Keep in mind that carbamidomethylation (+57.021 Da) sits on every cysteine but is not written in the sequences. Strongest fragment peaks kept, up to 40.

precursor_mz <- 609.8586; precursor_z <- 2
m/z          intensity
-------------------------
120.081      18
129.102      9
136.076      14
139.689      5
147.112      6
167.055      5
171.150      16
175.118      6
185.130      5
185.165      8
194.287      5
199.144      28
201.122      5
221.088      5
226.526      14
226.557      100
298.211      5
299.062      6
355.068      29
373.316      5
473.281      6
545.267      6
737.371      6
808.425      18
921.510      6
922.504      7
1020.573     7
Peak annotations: 147.112 y1 | 737.371 y6 | 808.425 y7 | 921.510 y8 | 1020.573 y9 | 199.144 b2 | 298.211 b3 | 129.102 y1-18 | 171.150 a2 | 120.081 F immonium
Ranked matches:
* VVVIANDITFK, secure, 99%
Mods: none; Chemical formula: C57H95N13O16; Precursor mass error: +0.6 ppm; Cleavages seen: 5 of 10; Protein: Uncharacterized protein (FOMPIDRAFT_97285, S8ECV4); Protein positions: 1569-1579

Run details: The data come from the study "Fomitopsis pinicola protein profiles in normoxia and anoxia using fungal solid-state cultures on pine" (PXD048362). Sample source (organism): Fomitopsis pinicola. Cleavage enzyme: trypsin. Instrument used: Orbitrap Exploris 480.